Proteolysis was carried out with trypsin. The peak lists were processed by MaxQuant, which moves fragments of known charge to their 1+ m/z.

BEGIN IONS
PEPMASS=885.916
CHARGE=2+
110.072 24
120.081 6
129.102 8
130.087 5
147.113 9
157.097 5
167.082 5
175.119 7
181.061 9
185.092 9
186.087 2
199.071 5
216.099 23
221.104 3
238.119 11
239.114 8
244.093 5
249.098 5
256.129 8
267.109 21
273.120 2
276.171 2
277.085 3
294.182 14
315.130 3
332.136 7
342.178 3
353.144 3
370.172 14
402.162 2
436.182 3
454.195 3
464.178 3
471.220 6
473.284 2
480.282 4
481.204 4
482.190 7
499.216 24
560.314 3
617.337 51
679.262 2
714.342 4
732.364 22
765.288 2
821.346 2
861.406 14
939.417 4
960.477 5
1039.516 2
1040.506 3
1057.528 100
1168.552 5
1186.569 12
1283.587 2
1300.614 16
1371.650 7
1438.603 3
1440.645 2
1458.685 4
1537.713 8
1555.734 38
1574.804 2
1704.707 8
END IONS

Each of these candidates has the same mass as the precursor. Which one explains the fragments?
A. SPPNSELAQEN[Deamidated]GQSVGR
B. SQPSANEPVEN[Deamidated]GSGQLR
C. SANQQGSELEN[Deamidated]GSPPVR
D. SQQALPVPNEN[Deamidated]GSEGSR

B
b and y ions that find a matching peak: 3 for A, 15 for B, 2 for C and 4 for D.

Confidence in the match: very strong
Ion assignments: 175.119 = y1, 473.284 = y4, 560.314 = y5, 617.337 = y6, 732.364 = y7, 861.406 = y8, 960.477 = y9, 1057.528 = y10, 1186.569 = y11, 1300.614 = y12, 1371.650 = y13, 1458.685 = y14, 1555.734 = y15, 216.099 = b2, 471.220 = b5, 1039.516 = y10-18, 1040.506 = y10-17, 1168.552 = y11-18, 1283.587 = y12-17, 1537.713 = y15-18, 199.071 = b2-17, 454.195 = b5-17, 157.097 = int. PS-28, 167.082 = int. PS-18, 185.092 = int. PS, 186.087 = int. AN, 238.119 = int. PSA-18, 244.093 = int. NE, 256.129 = int. PSA, 273.120 = int. SAN, 315.130 = int. ANE, 370.172 = int. PSAN, 402.162 = int. SANE, 499.216 = int. PSANE